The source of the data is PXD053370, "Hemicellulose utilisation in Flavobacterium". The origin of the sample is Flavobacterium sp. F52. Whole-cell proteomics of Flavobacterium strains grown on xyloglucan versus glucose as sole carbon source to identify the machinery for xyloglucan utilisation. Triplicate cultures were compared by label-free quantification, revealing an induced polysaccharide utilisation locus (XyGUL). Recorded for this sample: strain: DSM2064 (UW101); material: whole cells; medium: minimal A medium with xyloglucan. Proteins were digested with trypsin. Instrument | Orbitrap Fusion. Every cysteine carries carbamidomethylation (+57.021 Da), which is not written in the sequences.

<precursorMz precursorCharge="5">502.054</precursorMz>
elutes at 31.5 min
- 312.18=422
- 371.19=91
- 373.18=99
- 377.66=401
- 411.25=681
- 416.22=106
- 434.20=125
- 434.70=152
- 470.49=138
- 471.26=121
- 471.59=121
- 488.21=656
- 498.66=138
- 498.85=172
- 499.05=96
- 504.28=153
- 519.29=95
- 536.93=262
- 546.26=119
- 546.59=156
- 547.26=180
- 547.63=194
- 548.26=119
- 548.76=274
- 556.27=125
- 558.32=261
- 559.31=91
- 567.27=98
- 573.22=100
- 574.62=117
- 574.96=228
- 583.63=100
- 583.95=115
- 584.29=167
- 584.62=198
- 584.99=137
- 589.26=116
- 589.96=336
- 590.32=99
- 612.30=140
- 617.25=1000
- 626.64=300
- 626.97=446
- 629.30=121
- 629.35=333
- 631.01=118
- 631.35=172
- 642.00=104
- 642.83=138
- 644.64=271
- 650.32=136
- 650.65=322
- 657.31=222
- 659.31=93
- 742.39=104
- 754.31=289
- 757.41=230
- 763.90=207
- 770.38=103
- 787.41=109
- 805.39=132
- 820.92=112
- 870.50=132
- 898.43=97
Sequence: RTDDEHLLDKEFHLQAFVHR
Assignment confidence: very high, 99%
Modified residues: none
Calculated mass: 2505.2513 Da
Share of listed intensity explained: 58%
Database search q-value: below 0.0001
Precursor neutral mass: 2505.234 Da
Labelled peaks:
mz,ion
312.18,y2
373.18,b3
377.66,b6 2+
411.25,y3
434.20,b7 2+
471.26,y11 3+
488.21,b4
498.66,prec-NH3 5+
504.28,y8 2+
546.26,b13 3+
546.59,b13 3+ M+1
548.26,b9 2+
558.32,y4
583.95,b14 3+
584.29,b14 3+ M+1
584.62,b14 3+ M+2
584.99,y14 3+
589.26,a5
612.30,b10 2+
617.25,b5
626.64,b15 3+
626.97,b15 3+ M+1
629.35,y5
650.32,b16 3+
754.31,b6
757.41,y6
763.90,y12 2+
870.50,y7